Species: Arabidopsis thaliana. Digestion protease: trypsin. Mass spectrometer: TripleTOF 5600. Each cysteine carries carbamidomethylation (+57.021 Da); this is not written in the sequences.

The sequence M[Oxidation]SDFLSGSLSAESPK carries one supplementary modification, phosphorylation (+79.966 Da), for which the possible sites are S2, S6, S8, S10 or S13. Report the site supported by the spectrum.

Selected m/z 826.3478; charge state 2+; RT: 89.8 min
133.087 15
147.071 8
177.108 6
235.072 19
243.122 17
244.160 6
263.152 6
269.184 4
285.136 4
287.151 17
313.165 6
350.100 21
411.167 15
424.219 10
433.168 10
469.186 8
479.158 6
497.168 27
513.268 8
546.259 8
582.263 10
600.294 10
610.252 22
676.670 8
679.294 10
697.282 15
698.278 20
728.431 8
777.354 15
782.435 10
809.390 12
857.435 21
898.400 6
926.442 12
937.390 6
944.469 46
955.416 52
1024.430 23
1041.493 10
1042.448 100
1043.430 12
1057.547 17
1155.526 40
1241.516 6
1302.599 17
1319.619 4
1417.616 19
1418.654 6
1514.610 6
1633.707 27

The ion evidence from y3 at 411.167 and b12 at 1241.516 matches a modified S13 and not a modification on S10. Evidence: y3 at 411.167, y6 at 698.278 and b12 at 1241.516. Fits S13. Does not fit S8. Localization to S13 is in line with y3 at 411.167, y6 at 698.278 and y9 at 955.416; localization to S6 is not. The modification resides on S13; written in full, M[Oxidation]SDFLSGSLSAES[Phospho]PK.

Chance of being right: 98%
Peak annotations:
m/z 235.072: b2
m/z 350.100: b3
m/z 411.167: y3
m/z 433.168: b4-CH4SO
m/z 479.158: b4-H2O
m/z 497.168: b4
m/z 513.268: y5-H3PO4
m/z 600.294: y6-H3PO4
m/z 610.252: b5
m/z 697.282: b6
m/z 698.278: y6
m/z 777.354: precursor-H3PO4^2+
m/z 857.435: y9-H3PO4
m/z 898.400: y8
m/z 937.390: y9-H2O
m/z 944.469: y10-H3PO4
m/z 955.416: y9
m/z 1024.430: y10-H2O
m/z 1042.448: y10
m/z 1057.547: y11-H3PO4
m/z 1155.526: y11
m/z 1241.516: b12
m/z 1302.599: y12
m/z 1417.616: y13